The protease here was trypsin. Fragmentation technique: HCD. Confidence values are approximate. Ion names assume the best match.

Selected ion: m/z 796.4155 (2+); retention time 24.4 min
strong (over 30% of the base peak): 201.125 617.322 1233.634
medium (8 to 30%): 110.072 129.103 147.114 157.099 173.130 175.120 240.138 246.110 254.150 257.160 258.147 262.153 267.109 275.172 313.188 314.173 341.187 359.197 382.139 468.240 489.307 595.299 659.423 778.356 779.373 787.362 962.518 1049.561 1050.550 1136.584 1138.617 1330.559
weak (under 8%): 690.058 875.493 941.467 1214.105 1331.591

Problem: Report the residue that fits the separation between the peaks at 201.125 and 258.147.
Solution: Here the gap is 57.022, a match for glycine (G) with its residue mass of 57.021.

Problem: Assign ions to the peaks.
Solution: 147.114 (y1 +K), 275.172 (y2 +Q), 489.307 (y4 +TI), 659.423 (y6 +GL), 875.493 (y8 +SE), 962.518 (y9 +S), 1049.561 (y10 +S), 1136.584 (y11 +S), 1233.634 (y12 +P), 617.322 (y12^2), 201.125 (b2 +IS), 258.147 (b3 +G), 359.197 (b4 +T), 129.103 (y1-18), 257.160 (y2-18), 240.138 (b3-18), 341.187 (b4-18), 173.130 (a2), 246.110 (int SGT)

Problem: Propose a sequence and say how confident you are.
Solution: ISGTPSSSSEGLTIQK
ID confidence: 0.99
Alternatives: none in contention

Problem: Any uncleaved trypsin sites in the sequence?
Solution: None were missed.

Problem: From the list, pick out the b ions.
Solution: b2, b3 and b4.